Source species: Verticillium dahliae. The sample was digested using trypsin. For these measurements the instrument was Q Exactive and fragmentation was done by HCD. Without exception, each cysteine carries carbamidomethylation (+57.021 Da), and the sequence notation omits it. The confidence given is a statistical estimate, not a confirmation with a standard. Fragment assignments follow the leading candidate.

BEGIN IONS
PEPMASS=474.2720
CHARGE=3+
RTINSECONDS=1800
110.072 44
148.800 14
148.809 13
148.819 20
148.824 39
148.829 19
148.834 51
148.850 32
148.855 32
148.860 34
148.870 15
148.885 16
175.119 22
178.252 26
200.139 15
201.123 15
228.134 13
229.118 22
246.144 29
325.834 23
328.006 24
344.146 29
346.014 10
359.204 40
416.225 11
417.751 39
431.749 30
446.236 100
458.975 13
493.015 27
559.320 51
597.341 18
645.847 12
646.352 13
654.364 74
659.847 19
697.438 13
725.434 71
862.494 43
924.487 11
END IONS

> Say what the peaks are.
175.119 -> y1 | 359.204 -> y3 | 446.236 -> y4 | 559.320 -> y5 | 924.487 -> y8 | 597.341 -> y10²⁺ | 654.364 -> y11²⁺ | 228.134 -> b2 | 725.434 -> b6 | 862.494 -> b7 | 431.749 -> b7²⁺ | 645.847 -> y11-NH3²⁺ | 200.139 -> a2 | 697.438 -> a6 | 201.123 -> int(IS) | 229.118 -> int(VE) | 110.072 -> imm H | 646.352 -> y11-NH3²⁺ isotope

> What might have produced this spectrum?
INIRVEHISPSR 99%

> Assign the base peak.
m/z 446.236: y4, the last 4 residues (SPSR), charge 1+.

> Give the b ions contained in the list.
b2, b6 and b7.